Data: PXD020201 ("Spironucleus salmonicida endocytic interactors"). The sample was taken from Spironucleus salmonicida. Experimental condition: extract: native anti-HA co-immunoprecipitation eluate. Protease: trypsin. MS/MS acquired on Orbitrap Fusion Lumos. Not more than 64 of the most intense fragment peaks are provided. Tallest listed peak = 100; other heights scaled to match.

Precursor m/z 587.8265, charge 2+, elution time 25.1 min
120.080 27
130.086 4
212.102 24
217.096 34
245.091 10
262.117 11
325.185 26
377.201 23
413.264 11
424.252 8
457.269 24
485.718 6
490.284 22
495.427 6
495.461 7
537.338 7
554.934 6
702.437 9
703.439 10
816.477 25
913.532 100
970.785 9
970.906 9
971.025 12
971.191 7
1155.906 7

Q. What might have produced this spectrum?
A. FNPNIVITEK
Chance of being right: 99%
Competing matches: none close

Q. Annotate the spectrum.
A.
913.532	y8
120.080	immonium F
325.185	internal PNI
816.477	y7
212.102	internal NP
457.269	y8(2+)
377.201	y3
490.284	y4
262.117	b2
245.091	b2-NH3
702.437	y6
424.252	internal PNIV
537.338	internal PNIVI
130.086	y1-NH3

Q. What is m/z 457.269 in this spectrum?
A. The peak at m/z 457.269 is the ion y8(2+), which here means the last 8 residues (PNIVITEK), charge 2+.

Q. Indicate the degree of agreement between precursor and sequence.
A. The calculated m/z comes out at 587.8270, for an error of -0.8 ppm.

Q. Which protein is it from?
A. T-complex protein 1 subunit gamma (SS50377_18870, V6LBA5), residues 281 to 290.